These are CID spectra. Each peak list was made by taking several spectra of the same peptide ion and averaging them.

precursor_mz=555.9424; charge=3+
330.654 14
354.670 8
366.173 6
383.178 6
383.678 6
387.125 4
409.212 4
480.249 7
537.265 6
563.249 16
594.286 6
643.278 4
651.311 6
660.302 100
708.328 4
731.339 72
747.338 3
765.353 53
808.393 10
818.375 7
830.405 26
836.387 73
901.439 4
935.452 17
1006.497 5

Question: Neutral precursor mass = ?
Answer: (m/z − 1.00728) × 3 = 1664.805 Da.

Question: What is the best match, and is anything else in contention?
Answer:
#1 LHSAAGGGGGAVAPC(+57.02)EVR: 99%

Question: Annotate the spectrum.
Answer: 330.654: y5^2 | 354.670: b9^2 | 366.173: y6^2 | 383.178: b10^2 | 387.125: internal-PC(+57.02)E | 409.212: b4 | 480.249: b5 | 537.265: b6 | 563.249: y4 | 594.286: b7 | 643.278: y5-17 | 651.311: b8 | 660.302: y5 | 708.328: b9 | 731.339: y6 | 747.338: b10-18 | 765.353: b10 | 808.393: a11 | 818.375: b11-18 | 830.405: y7 | 836.387: b11 | 901.439: y8 | 935.452: b12 | 1006.497: b13

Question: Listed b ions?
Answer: b4, b5, b6, b7, b8, b9, b10, b11, b12 and b13.

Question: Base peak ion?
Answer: What appears at m/z 660.302 is y5, namely the last 5 residues (PCEVR), charge 1+.

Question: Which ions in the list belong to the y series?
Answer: y4, y5, y6, y7 and y8.